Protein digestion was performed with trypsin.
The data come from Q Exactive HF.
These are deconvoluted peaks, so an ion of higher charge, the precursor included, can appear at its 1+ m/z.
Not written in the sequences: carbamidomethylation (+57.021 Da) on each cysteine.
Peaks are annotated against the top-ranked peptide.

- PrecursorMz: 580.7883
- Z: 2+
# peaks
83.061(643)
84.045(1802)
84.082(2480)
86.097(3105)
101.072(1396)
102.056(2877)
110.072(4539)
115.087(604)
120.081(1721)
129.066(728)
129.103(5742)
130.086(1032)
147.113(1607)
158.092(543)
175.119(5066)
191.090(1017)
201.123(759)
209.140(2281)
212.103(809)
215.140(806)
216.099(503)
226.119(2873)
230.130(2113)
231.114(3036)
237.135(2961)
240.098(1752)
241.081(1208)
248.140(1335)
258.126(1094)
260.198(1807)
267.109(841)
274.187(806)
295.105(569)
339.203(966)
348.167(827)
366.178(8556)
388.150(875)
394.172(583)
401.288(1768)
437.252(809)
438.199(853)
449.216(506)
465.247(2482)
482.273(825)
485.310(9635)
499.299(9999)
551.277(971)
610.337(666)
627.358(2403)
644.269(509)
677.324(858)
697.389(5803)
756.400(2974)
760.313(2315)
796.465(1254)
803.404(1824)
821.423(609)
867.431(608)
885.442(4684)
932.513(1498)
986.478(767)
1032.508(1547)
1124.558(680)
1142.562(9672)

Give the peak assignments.
175.119: y1, 274.187: y2, 499.299: y4, 627.358: y5, 756.400: y6, 885.442: y7, 1032.508: y8, 158.092: y1-NH3, 482.273: y4-NH3, 610.337: y5-NH3, 867.431: y7-H2O, 258.126: b2-H2O, 388.150: b3-NH3, 644.269: b5-H2O, 101.072: a1, 248.140: a2, 84.045: immonium E-H2O, 102.056: immonium E, 120.081: immonium F

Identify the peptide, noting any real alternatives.
QFEEQPQVR
Confidence in the match: near certain, 99%

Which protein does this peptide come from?
3-oxoadipyl-CoA/3-oxo-5,6-dehydrosuberyl-CoA thiolase (paaJ3, A0ABY3YWU4), residues 370 to 378.